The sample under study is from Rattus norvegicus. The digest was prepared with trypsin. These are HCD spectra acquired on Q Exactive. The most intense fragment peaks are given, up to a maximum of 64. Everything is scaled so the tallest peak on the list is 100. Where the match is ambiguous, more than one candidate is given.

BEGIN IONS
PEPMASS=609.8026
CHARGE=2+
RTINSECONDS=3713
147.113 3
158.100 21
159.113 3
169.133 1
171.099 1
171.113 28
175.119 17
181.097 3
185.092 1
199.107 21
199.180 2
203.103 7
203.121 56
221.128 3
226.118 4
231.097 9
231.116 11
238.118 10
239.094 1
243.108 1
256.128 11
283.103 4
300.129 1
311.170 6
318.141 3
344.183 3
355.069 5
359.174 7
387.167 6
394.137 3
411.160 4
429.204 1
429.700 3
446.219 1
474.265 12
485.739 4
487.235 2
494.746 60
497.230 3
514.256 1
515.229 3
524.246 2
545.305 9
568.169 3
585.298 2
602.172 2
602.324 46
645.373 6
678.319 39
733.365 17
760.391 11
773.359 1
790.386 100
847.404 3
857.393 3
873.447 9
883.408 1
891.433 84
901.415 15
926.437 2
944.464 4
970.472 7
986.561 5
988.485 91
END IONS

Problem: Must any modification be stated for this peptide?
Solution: No reportable modification.

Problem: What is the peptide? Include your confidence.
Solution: MVPTGMGAGLER [secure]

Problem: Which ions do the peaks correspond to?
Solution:
- y1, 175.119
- y4, 474.265
- y5, 545.305
- y6, 602.324
- y7, 733.365
- y8, 790.386
- y9, 891.433
- y9++, 446.219
- y10, 988.485
- y10++, 494.746
- b2, 231.116
- y6-NH3, 585.298
- y8-NH3, 773.359
- y10-H2O, 970.472
- y10-H2O++, 485.739
- a2, 203.121
- int GL, 171.113
- int PT-H2O, 181.097
- int PT, 199.107
- int PTG-H2O, 238.118
- int PTG, 256.128
- int PTGM, 387.167
- int PTGMGA, 515.229

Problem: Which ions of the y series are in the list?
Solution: y1, y4, y5, y6, y7, y8, y9 and y10.

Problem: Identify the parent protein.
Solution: Heterogeneous nuclear ribonucleoprotein M (Hnrnpm, Q62826), residues 492 to 503.

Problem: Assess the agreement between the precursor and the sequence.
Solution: The calculated value is m/z 609.8021, and the resulting error is +0.8 ppm.